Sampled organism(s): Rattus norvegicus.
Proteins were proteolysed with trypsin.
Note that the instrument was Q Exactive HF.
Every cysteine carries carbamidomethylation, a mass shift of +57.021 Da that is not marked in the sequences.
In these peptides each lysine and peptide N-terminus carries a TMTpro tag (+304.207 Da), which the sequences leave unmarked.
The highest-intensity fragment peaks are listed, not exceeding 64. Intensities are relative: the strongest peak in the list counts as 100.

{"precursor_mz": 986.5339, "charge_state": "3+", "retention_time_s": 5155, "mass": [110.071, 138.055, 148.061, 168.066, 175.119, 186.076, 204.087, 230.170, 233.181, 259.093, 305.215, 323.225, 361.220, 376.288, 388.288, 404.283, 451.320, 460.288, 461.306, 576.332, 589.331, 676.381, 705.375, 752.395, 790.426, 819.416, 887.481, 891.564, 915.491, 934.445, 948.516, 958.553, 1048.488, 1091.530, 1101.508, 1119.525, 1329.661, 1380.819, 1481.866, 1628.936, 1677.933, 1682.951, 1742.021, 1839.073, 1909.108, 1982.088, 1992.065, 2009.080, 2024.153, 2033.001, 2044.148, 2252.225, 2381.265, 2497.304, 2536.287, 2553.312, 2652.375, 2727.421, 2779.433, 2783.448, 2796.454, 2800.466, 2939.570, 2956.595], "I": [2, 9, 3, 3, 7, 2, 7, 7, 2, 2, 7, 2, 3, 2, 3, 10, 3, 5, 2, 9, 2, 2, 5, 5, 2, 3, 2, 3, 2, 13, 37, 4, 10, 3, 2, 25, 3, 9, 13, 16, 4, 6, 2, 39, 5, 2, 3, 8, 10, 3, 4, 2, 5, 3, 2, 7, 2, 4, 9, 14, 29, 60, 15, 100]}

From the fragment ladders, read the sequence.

The uncharged mass of the precursor at m/z 986.5339 (3+) is 2956.580 Da.

From a start of water plus a proton (19.018), the y ions read from the C-terminal end:
y1 175.119: +156.101 = R
y3 361.220: +186.101 = a gap (could be S + V, in either order)
y4 460.288: +99.068 = V
y5 589.331: +129.043 = E
y6 752.395: +163.064 = Y
y8 948.516: +196.121 = a gap (could be P + V, in either order)
y9 1380.819: +432.303 = K(+304.21)
y10 1481.866: +101.047 = T
y11 1628.936: +147.070 = F
y12 1742.021: +113.085 = L/I
y13 1839.073: +97.052 = P
y15 2024.153: +185.080 = a gap (could be A + N, or G + Q, in either order)
y? 2497.304: +473.151 = an open gap
From the final y ion to the whole peptide (MH+): 460.28 = a gap (could be G + V, after taking off the terminal +304.21, in either order)

b ions, from the N-terminus, starting at a proton (1.007):
b1 404.283: +403.276 = V with the terminal +304.21
b2 461.306: +57.023 = G
b3 576.332: +115.026 = D
b4 705.375: +129.043 = E
b5 819.416: +114.041 = N
b6 934.445: +115.029 = D
b7 1048.488: +114.043 = N
b8 1119.525: +71.037 = A
b10 1329.661: +210.136 = a gap (could be L/I + P, in either order)

Partial sequence: VGDENDNAPLFTK<gap 196.121>YEV<gap 186.101>R. L is written for L/I.

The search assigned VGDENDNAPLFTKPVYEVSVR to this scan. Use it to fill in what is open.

PV weighs 196.121, for the gap of 196.121.
SV weighs 186.100, for the gap of 186.101.
The whole peptide comes to 2956.579 Da, against 2956.580 measured.

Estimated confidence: 99%
Labelled peaks:
- 175.119: y1
- 361.220: y3
- 460.288: y4
- 589.331: y5
- 752.395: y6
- 948.516: y8
- 1380.819: y9
- 1481.866: y10
- 1628.936: y11
- 1742.021: y12
- 1839.073: y13
- 2024.153: y15
- 2497.304: y19
- 404.283: b1
- 461.306: b2
- 576.332: b3
- 705.375: b4
- 819.416: b5
- 934.445: b6
- 1048.488: b7
- 1119.525: b8
- 1329.661: b10
- 2536.287: y20-H2O
- 1101.508: b8-H2O
- 1992.065: b13-H2O
- 376.288: a1
- 1091.530: a8
- 891.564: int(PLFTK)
- 305.215: whole tag